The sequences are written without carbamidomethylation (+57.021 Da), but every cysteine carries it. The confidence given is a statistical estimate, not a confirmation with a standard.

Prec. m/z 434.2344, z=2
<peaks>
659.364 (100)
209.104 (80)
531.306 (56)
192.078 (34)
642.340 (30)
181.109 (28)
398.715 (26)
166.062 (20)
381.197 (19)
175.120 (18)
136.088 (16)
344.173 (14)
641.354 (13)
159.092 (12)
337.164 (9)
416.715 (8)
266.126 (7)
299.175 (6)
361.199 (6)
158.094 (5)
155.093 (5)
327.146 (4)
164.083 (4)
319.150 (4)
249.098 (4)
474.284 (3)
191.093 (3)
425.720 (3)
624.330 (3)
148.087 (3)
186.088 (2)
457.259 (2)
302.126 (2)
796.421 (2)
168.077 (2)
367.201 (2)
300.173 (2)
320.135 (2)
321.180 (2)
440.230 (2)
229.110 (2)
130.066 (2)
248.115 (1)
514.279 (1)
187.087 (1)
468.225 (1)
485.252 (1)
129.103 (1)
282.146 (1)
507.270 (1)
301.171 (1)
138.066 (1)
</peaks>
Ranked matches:
- AHQGLWR [very high, 99%]
Modifications: none | Calculated mass: 866.4511 Da | Error: +3.6 ppm | Intensity explained: 73% | Cleavages seen: 6 of 6 | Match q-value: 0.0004 | Protein match: Lens fiber membrane intrinsic protein (LIM2, P55344) | Residues: 38-44 | Organism: Homo sapiens | Neutral mass: 866.454 Da | Peptide ends: one end was not made by the enzyme
Explained peaks: y1-NH3 158.094, W immonium 159.092, y1 175.120, a2 181.109, internal-QG 186.088, b2-H2O 191.093, b2 209.104, internal-HQ 266.126, internal-QGL 299.175, internal-LW 300.173, b3-H2O 319.150, b3-NH3 320.135, b3 337.164, y2-NH3 344.173, y2 361.199, y6++ 398.715, parent-NH3++ 425.720, y3-NH3 457.259, y3 474.284, internal-QGLW 485.252, b5 507.270, y4-NH3 514.279, y4 531.306, y5-NH3 642.340, y5 659.364, y6 796.421

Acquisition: The sample was prepared from Homo sapiens. The study quantifies dehydroalanine and dehydrobutyrine modifications on human lens proteins as a function of donor age and age-related nuclear cataract. Lenses from donors of different age groups, with or without cataract, were dissected into regions and fractionated by solubility before label-free proteomics. Enzyme: trypsin. Mass spectrometer: Q Exactive. Fragmentation method: HCD.